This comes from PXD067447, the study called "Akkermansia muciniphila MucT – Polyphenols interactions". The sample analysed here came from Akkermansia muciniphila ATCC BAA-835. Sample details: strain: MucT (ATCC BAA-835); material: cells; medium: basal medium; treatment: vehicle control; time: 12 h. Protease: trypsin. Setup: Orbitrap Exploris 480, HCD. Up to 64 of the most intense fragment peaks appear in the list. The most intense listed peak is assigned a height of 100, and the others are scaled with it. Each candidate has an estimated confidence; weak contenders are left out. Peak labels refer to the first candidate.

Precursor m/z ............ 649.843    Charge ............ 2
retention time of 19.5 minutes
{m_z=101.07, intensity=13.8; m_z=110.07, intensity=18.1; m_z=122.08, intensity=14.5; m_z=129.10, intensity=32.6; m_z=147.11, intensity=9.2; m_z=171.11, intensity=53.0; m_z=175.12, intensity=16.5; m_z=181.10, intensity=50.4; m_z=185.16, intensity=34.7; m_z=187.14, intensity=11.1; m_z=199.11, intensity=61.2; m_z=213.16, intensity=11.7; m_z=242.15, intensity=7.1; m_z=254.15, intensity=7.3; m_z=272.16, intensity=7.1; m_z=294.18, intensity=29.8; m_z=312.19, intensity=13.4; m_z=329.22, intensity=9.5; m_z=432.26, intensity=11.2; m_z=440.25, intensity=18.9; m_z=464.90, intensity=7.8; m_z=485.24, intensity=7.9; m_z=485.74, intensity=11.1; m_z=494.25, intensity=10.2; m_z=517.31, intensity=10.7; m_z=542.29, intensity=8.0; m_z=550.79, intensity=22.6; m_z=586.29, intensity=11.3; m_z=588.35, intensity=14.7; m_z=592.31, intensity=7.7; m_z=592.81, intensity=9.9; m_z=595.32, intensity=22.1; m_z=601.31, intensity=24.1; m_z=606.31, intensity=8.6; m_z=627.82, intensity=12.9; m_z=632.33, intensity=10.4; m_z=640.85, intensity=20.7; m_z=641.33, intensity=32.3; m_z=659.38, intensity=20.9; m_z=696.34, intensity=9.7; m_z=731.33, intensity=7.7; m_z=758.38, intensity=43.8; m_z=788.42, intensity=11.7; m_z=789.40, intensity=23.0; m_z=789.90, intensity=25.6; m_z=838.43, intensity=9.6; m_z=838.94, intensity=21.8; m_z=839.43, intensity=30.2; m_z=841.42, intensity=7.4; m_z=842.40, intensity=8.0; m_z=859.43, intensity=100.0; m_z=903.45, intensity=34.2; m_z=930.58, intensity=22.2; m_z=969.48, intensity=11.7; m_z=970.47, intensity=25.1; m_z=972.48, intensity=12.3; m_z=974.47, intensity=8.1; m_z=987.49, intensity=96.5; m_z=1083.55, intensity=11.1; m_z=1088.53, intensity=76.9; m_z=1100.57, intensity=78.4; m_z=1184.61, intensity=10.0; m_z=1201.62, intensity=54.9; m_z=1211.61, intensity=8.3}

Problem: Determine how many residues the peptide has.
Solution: It has 10 residues.

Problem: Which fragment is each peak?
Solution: y1 = 147.11 | y3 = 432.26 | y4 = 595.32 | y5 = 758.38 | y6 = 859.43 | y7 = 987.49 | y7 2+ = 494.25 | y8 = 1100.57 | y8 2+ = 550.79 | y9 = 1201.62 | y9 2+ = 601.31 | b2 = 199.11 | b3 = 312.19 | b4 = 440.25 | y1-H2O = 129.10 | y6-H2O = 841.42 | y6-NH3 = 842.40 | y7-H2O = 969.48 | y7-NH3 = 970.47 | y7-H2O 2+ = 485.24 | y7-NH3 2+ = 485.74 | y8-NH3 = 1083.55 | y9-H2O 2+ = 592.31 | b2-H2O = 181.10 | b3-H2O = 294.18 | a2 = 171.11 | p-NH3 2+ = 641.33 | int(LQ) = 242.15 | imm(Q) = 101.07 | y9-H2O 2+ M+1 = 592.81

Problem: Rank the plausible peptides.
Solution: PTLQTYYREK
Estimated probability: 0.99

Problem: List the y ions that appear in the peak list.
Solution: y1, y3, y4, y5, y6, y7, y8 and y9.

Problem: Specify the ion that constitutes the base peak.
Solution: It is y6 at m/z 859.43: the last 6 residues (TYYREK), charge 1+.